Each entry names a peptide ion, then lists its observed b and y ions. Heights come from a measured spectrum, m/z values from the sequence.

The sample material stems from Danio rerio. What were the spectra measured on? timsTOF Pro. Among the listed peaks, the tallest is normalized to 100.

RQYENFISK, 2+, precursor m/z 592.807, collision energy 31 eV
234.145 / 62% y2
285.167 / 33% b2
347.229 / 33% y3
448.230 / 29% b3
494.297 / 18% y4
577.273 / 66% b4
608.340 / 40% y5
691.316 / 100% b5
737.383 / 17% y6
838.384 / 97% b6
900.446 / 29% y7
951.468 / 21% b7
1028.505 / 16% y8
1038.500 / 9% b8

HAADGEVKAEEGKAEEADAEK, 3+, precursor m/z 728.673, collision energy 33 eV
276.155 / 38% y2
280.140 / 65% b3
347.193 / 81% y3
395.167 / 49% b4
396.175 / 44% y7++
440.220 / 56% b9++
452.189 / 38% b5
462.219 / 15% y4
495.741 / 63% y9++
533.257 / 15% y5
569.262 / 63% b11++
581.231 / 88% b6
588.773 / 40% y11++
653.294 / 57% y12++
661.820 / 74% b13++
662.299 / 76% y6
680.300 / 53% b7
688.812 / 60% y13++
697.339 / 34% b14++
752.860 / 44% y14++
761.860 / 66% b15++
791.342 / 37% y7
802.394 / 69% y15++
808.395 / 66% b8
826.382 / 66% b16++
861.900 / 87% b17++
862.379 / 59% y8
919.414 / 57% b18++
952.940 / 13% y18++
954.932 / 68% b19++
988.458 / 100% y19++
990.474 / 15% y9
1019.453 / 40% b20++
1023.977 / 62% y20++
1047.495 / 59% y10

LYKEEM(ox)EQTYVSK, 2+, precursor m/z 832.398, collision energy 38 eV
234.145 / 44% y2
277.155 / 75% b2
333.213 / 41% y3
405.250 / 100% b3
496.277 / 66% y4
534.292 / 97% b4
597.324 / 99% y5
663.335 / 15% b5
725.383 / 31% y6
810.370 / 16% b6
854.425 / 31% y7
939.413 / 31% b7
1001.461 / 15% y8
1130.503 / 37% y9
1168.519 / 53% b9
1259.546 / 59% y10
1387.641 / 16% y11
1430.651 / 37% b11

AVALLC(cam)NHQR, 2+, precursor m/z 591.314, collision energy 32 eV
242.150 / 44% b3
303.178 / 29% y2
355.234 / 34% b4
440.236 / 32% y3
468.318 / 11% b5
554.279 / 43% y4
714.310 / 48% y5
827.394 / 100% y6
879.451 / 17% b8
940.478 / 20% y7
1011.515 / 25% y8
1110.584 / 4% y9